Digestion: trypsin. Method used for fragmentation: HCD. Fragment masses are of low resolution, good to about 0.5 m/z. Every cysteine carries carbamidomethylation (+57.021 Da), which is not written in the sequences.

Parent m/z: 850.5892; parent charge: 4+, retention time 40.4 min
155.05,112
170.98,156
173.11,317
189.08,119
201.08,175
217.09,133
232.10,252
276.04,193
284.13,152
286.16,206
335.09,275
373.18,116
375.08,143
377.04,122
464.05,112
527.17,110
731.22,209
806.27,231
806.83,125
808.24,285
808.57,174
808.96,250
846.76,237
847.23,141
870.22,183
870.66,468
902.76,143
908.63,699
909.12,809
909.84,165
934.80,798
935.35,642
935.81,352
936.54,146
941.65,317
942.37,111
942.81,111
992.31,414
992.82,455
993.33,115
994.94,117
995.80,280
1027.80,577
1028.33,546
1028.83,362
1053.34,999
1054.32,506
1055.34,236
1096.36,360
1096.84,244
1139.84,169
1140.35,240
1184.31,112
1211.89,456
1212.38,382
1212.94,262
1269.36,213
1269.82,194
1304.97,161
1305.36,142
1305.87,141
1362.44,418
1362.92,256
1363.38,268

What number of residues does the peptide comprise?
It has 30 residues.

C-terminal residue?
R (arginine).

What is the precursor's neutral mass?
The m/z less the proton mass (1.00728), all multiplied by 4, is 3398.328 Da.

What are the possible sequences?
LSTDCVDADGSSHADGAEWTRDPCTACECR
Estimated confidence: very high, 99%

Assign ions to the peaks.
y8 = 1053.34 | y24^3+ = 909.12 | y15^2+ = 934.80 | y17^2+ = 1027.80 | y8 M+1 = 1054.32 | y23^3+ = 870.66 | y21^2+ = 1211.89 | y16^2+ = 992.82 | y24^2+ = 1362.44 | a2 = 173.11 | y2 = 335.09 | y18^2+ = 1096.84 | y19^2+ = 1140.35 | y12^2+ = 806.27 | y22^2+ = 1269.36 | b2 = 201.08 | y21^3+ = 808.57 | y23^2+ = 1304.97 | b3-H2O = 284.13 | y3 = 464.05 | y8^2+ = 527.17

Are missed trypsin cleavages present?
Yes: after R21 (1 in all).

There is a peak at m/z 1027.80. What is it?
The peak at m/z 1027.80 is assigned to y17^2+, which represents the last 17 residues (ADGAEWTRDPCTACECR), charge 2+.

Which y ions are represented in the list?
y2, y3, y8, y12, y15, y16, y17, y18, y19, y21, y22, y23 and y24.

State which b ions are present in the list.
b2.